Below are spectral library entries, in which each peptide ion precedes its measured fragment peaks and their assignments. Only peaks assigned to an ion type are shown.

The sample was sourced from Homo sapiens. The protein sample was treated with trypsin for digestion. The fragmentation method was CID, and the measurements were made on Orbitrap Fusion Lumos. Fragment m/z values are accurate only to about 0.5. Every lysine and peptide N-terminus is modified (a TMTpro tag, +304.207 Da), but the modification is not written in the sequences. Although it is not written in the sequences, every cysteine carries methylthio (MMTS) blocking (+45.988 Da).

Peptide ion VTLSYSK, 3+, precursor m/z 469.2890
136.07 35 Imm-Y
351.26 146 y3^2
425.88 999 b5-H2O^2
434.69 151 b5^2
451.36 915 y1
452.25 213 y1 iso1
463.34 967 precursor-H2O^3
478.38 737 b6^2
538.35 499 y2
539.31 63 y2 iso1
618.36 101 b3
619.38 36 b3 iso1
701.43 31 y3
705.46 176 b4
706.37 31 b4 iso1
868.44 52 b5
Estimated probability: 90%

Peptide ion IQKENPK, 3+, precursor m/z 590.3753
390.22 71 a1
418.28 322 b1
451.24 136 y1
489.95 125 b3^2
546.40 119 b2
548.36 722 y2
549.39 169 y2 iso1
554.39 585 b4^2
584.57 630 precursor-H2O^3
611.44 999 b5^2
660.02 101 b6^2
662.42 239 y3
663.24 30 y3 iso1
676.42 398 y6^2
791.41 56 y4
Estimated probability: 99%

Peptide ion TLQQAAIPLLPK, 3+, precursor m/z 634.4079
324.26 91 b3^2
436.38 244 y5^2
451.32 39 y1
459.23 153 b6^2
515.90 346 b7^2
548.35 668 y2
549.30 86 y2 iso1
620.71 85 b9^2
661.39 28 y3
677.55 999 b10^2
726.01 33 b11^2
871.56 200 y5
872.52 56 y5 iso1
917.57 24 b6
918.54 11 b6 iso1
1030.59 238 b7
1031.58 77 b7 iso1
Estimated probability: 99%

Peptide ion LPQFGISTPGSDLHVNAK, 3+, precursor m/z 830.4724
390.29 129 a1
418.34 683 b1
419.35 127 b1 iso1
424.49 154 b5^2
436.97 117 y5^2
451.32 240 y1
493.40 137 y6^2
522.36 173 y2
550.91 72 y7^2
594.31 39 y8^2
618.34 42 y3-H2O
636.34 783 y3
637.27 257 y3 iso1
643.37 161 b3
644.44 44 b3 iso1
671.53 704 y10^2
695.35 66 b11^2
722.04 179 y11^2
735.45 377 y4
736.43 171 y4 iso1
765.55 142 y12^2
790.52 75 b4
809.67 72 b13^2
847.52 139 b5
850.68 41 y14^2
872.55 233 y5
873.61 101 y5 iso1
878.15 740 b14^2
924.21 105 y15^2
927.77 553 b15^2
960.55 144 b6
1027.77 154 y17-H2O^2
1036.81 999 y17^2
1130.69 285 b8-H2O
1148.67 288 b8
1149.68 199 b8 iso1
1244.66 42 y9
1302.69 38 b10
1341.71 242 y10
1504.82 204 b12
1505.74 137 b12 iso1
1617.83 102 b13
1618.80 108 b13 iso1
Estimated probability: 99%

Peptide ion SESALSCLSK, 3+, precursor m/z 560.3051
396.86 75 b5^2
431.28 108 b6-H2O^2
435.37 24 y5-H2O^2
440.32 74 b6^2
444.34 21 y5^2
451.32 498 y1
452.34 55 y1 iso1
505.82 515 b7-H2O^2
514.84 82 b7^2
538.34 527 y2
539.32 78 y2 iso1
554.32 167 precursor-H2O^3
605.93 29 b9-H2O^2
614.97 999 b9^2
651.44 70 y3
652.40 12 y3 iso1
679.36 28 b4
792.40 38 b5
793.22 13 b5 iso1
861.45 34 b6-H2O
862.42 11 b6-H2O iso1
879.44 29 b6
880.39 10 b6 iso1
1028.46 41 b7
1029.49 14 b7 iso1
Estimated probability: 99%